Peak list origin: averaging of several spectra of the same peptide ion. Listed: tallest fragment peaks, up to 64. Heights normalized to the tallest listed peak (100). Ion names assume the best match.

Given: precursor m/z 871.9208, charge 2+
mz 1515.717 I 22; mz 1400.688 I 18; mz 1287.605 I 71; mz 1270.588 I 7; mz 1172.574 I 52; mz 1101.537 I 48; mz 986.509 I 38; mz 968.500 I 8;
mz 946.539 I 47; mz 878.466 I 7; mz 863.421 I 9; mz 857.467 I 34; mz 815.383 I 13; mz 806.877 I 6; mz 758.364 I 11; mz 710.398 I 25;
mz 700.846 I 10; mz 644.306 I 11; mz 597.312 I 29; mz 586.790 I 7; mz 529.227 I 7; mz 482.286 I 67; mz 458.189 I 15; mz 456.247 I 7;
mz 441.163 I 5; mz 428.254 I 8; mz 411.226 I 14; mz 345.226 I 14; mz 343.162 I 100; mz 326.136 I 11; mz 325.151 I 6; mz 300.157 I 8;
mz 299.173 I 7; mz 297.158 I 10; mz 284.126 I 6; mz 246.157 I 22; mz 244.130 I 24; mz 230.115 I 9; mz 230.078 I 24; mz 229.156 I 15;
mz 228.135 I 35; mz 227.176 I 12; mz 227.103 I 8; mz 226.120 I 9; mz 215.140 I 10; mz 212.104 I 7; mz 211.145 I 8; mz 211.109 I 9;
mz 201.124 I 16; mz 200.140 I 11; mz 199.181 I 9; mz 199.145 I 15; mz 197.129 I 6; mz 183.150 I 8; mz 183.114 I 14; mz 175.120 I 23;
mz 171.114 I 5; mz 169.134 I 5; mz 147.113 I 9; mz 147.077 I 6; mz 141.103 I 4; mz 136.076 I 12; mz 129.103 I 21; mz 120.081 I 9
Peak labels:
175.120  y1+ +R
246.157  y2+ +A
345.226  y3+ +V
482.286  y4+ +H
597.312  y5+ +D
710.398  y6+ +L
857.467  y7+ +F
986.509  y8+ +E
1101.537  y9+ +D
1172.574  y10+ +A
586.790  y10++
1287.605  y11+ +D
644.306  y11++
1400.688  y12+ +L
700.846  y12++
1515.717  y13+ +D
758.364  y13++
815.383  y14++ +N
228.135  b2+ +IN
343.162  b3+ +D
456.247  b4+ +L
968.500  y8-H2O+
806.877  y14-NH3++
211.109  b2-NH3+
325.151  b3-H2O+
326.136  b3-NH3+
200.140  a2+
428.254  a4+
171.114  int VA
230.078  int ND
300.157  int LDA
458.189  int NDLD
120.081  imm. F
Likeliest peptide: INDLDADEFLDHVAR
ID confidence: 99%
Modified residues: none
Matched intensity: 69%

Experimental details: Origin (species): Escherichia coli. Which fragmentation method? HCD.